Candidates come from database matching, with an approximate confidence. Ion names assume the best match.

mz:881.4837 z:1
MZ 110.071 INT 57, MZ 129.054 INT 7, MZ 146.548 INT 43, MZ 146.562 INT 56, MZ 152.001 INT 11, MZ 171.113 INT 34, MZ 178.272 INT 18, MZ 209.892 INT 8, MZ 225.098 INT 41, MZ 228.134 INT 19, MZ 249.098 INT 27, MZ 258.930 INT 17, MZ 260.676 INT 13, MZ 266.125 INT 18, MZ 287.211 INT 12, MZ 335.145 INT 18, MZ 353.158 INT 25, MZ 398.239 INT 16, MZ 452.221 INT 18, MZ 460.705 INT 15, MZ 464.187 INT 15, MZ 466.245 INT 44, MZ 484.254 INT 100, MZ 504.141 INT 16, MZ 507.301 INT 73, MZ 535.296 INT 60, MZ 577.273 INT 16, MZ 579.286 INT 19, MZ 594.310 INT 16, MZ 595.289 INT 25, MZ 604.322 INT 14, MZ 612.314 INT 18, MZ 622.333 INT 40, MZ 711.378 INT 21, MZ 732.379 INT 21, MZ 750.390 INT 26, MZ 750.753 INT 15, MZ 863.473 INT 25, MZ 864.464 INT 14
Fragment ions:
110.071 → immonium H
171.113 → b2
225.098 → int HS
228.134 → int VQ
266.125 → int QH
335.145 → int QHS-H2O
353.158 → int QHS
398.239 → b4
466.245 → y4-H2O
484.254 → y4
507.301 → a5
535.296 → b5
594.310 → y5-H2O
595.289 → y5-NH3
604.322 → b6-H2O
612.314 → y5
622.333 → b6
711.378 → y6
732.379 → b7-H2O
750.390 → b7
863.473 → precursor-H2O
864.464 → precursor-NH3
Top candidate: AVVQHSQL
ID confidence: 99%
Other possibilities: none
Elemental formula: C38H64N12O12 | Theoretical neutral mass: 880.4767 Da | Explained intensity: 69% | Bond coverage: 6 of 7 | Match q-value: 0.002 | Organism: Homo sapiens

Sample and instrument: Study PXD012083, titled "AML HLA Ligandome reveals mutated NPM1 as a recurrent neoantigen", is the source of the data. The sample was obtained from Homo sapiens. Experimental condition: clinical group: acute myeloid leukemia; extract: HLA-bound peptides (immunoprecipitation). Note that the peptides were measured with no protease digestion. Peptides were fragmented with HCD.